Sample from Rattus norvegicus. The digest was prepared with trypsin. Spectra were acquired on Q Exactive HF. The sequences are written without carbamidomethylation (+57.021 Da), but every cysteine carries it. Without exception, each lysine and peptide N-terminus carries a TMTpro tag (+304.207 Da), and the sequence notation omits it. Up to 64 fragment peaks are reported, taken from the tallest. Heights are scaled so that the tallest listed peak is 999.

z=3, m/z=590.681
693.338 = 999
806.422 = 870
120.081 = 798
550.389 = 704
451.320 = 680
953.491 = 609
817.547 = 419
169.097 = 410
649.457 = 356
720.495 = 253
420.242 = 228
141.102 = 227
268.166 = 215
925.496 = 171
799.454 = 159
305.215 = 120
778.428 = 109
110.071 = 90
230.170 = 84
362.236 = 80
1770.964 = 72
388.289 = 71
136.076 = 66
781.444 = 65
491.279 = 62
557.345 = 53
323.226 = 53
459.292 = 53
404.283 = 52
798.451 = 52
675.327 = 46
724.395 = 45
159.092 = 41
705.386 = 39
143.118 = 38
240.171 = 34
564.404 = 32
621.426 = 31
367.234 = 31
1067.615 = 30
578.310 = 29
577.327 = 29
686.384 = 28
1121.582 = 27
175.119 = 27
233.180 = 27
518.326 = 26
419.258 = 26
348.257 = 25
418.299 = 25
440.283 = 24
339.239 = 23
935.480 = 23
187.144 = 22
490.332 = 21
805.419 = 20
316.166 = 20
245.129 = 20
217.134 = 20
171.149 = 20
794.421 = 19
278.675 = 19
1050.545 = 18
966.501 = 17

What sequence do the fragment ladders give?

Precursor (3+) at m/z 590.681: neutral mass 1769.021 Da.

Series: y; read from: C-terminus; start: water plus a proton (19.018):
y1 451.320: +432.302 = K(+304.21)
y2 550.389: +99.069 = V
y3 649.457: +99.068 = V
y4 720.495: +71.038 = A
y5 817.547: +97.052 = P
Last y ion to MH+: 952.48 = residues not identified by this step

Stepping through the b ions from the N-terminus, beginning from a proton (1.007):
b1 420.242: +419.235 = maybe D, after taking off the terminal +304.21
b2 491.279: +71.037 = A
b3 578.310: +87.031 = S
b4 693.338: +115.028 = D
b5 806.422: +113.084 = L/I
b6 953.491: +147.069 = F
b7 1050.545: +97.054 = P
b8 1121.582: +71.037 = A
Subtracting water and the last b ion from MH+: 630.44 = residues not identified by this step

Reading, N- to C-terminus: <gap 419.235>ASDLFPAVVK (unresolved stretches are given as masses). Any L could be I.

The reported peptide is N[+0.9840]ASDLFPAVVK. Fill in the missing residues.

Gap 419.235 -> [+304.2071]-N[+0.9840] (419.234)
The whole peptide comes to 1769.022 Da, against 1769.021 measured.

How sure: 0.99
Labelled peaks: 451.32 [y1], 550.39 [y2], 649.46 [y3], 720.50 [y4], 817.55 [y5], 420.24 [b1], 491.28 [b2], 578.31 [b3], 693.34 [b4], 806.42 [b5], 953.49 [b6], 1050.55 [b7], 1121.58 [b8], 675.33 [b4-H2O], 935.48 [b6-H2O], 778.43 [a5], 925.50 [a6], 141.10 [internal-PA-CO], 169.10 [internal-PA], 217.13 [internal-FP-CO], 245.13 [internal-FP], 268.17 [internal-PAV], 316.17 [internal-FPA], 367.23 [internal-PAVV], 120.08 [Imm-F], 305.22 [whole tag]